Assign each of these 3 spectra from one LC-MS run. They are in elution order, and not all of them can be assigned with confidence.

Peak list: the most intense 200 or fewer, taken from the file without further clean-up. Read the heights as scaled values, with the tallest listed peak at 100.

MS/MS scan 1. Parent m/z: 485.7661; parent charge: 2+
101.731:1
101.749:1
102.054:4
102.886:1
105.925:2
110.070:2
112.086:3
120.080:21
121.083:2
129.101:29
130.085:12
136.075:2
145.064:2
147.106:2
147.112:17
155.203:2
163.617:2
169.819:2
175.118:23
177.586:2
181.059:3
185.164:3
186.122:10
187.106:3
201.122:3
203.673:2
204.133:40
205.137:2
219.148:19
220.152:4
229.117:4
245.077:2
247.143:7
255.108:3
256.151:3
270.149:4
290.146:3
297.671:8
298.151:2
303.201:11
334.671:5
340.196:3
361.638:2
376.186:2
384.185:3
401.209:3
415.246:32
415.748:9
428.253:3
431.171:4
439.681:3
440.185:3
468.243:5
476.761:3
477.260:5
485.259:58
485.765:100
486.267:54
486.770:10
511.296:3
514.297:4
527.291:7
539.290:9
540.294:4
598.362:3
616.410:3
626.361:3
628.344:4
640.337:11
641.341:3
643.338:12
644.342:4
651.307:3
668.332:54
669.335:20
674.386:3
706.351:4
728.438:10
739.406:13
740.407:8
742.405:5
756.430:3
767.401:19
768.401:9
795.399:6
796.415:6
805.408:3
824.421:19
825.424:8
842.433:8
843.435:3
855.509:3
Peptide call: [+26.0157]-DRLQEVGK
Confidence: 40%
Annotation:
485.765 → precursor++
668.332 → b5
486.267 → precursor++ isotope
204.133 → y2
415.246 → y7++
129.101 → y1-H2O
669.335 → b5 isotope
767.401 → b6
824.421 → b7
147.112 → y1
739.406 → a6
130.085 → y1-NH3
303.201 → y3
640.337 → a5
486.770 → precursor++ 2nd isotope
186.122 → y2-H2O
768.401 → b6 isotope
415.748 → y7++ isotope
539.290 → b4
825.424 → b7 isotope
740.407 → a6 isotope
527.291 → int(RLQE)
334.671 → b5++
102.054 → Imm-E
270.149 → b4++
540.294 → b4 isotope
229.117 → int(EV)
187.106 → y2-NH3
476.761 → precursor-H2O++
112.086 → Imm-R-NH3
641.341 → a5 isotope
201.122 → int(EV-CO)
651.307 → b5-NH3
511.296 → a4
298.151 → b2
205.137 → y2 isotope

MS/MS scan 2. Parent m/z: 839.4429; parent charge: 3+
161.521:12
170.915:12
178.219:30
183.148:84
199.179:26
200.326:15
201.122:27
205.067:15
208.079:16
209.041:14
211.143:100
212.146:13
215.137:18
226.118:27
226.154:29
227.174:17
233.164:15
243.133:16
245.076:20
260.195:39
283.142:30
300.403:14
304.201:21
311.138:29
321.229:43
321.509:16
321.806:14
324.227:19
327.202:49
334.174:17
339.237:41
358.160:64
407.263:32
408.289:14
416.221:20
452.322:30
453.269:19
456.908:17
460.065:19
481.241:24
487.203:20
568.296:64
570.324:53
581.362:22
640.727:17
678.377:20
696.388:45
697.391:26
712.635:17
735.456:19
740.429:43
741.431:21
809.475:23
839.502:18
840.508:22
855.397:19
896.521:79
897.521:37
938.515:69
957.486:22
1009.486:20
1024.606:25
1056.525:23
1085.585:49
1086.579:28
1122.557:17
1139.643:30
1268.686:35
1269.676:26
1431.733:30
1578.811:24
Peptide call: KPLIEDIEFYEDKGVK[+42.0106]YFIK
Confidence: 90%
Modified residues: acetylation on K16
Elemental formula: C121H182N24O34
Share of listed intensity explained: 74%
Annotation:
211.143 → int(PL)
183.148 → int(PL-CO)
896.521 → y7
938.515 → b8
358.160 → int(IED)
568.296 → int(PLIED)
570.324 → y4
1085.585 → b9
327.202 → int(GVK[+42.0106])
696.388 → b6
740.429 → y5
321.229 → b3-H2O
339.237 → b3
260.195 → y2
897.521 → y7 isotope
1268.686 → y10
407.263 → y3
283.142 → int(FY-CO)
1431.733 → y11
1139.643 → y9
452.322 → b4
226.154 → b2
311.138 → int(FY)
1086.579 → b9 isotope
199.179 → int(LI-CO)
697.391 → b6 isotope
1024.606 → y8
481.241 → int(K[+42.0106]YF)
1578.811 → y12
809.475 → b7
581.362 → b5
741.431 → y5 isotope
678.377 → b6-H2O
245.076 → int(ED)
487.203 → int(EDIE)
453.269 → int(PLIE)
324.227 → int(PLI)
215.137 → int(IE-CO)
227.174 → int(LI)
334.174 → int(K[+42.0106]Y)
243.133 → int(IE)
212.146 → int(PL) isotope

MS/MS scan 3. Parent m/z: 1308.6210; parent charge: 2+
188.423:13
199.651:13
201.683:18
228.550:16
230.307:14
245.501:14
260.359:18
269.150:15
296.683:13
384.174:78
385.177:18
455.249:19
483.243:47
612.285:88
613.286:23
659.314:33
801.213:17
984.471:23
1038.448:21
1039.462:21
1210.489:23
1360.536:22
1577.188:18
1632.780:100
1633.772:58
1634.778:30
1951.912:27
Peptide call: [+26.0157]-IEDVEMQLPVLIGDYTDFYSSR
Confidence: 40%
Annotation:
1632.780 → y14
612.285 → b5
384.174 → b3
1633.772 → y14 isotope
483.243 → b4
659.314 → y5
1634.778 → y14 2nd isotope
1210.489 → y10
984.471 → b8
613.286 → b5 isotope
1038.448 → y8
455.249 → a4
385.177 → b3 isotope
269.150 → b2

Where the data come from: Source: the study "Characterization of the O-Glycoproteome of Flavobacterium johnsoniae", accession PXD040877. Sample organism: Flavobacterium johnsoniae UW101. Sample details: strain: UW101; material: soluble fraction; extract: SDS-PAGE gel bands, trypsin digest. The protease used was trypsin. Instrument | Orbitrap Fusion Lumos.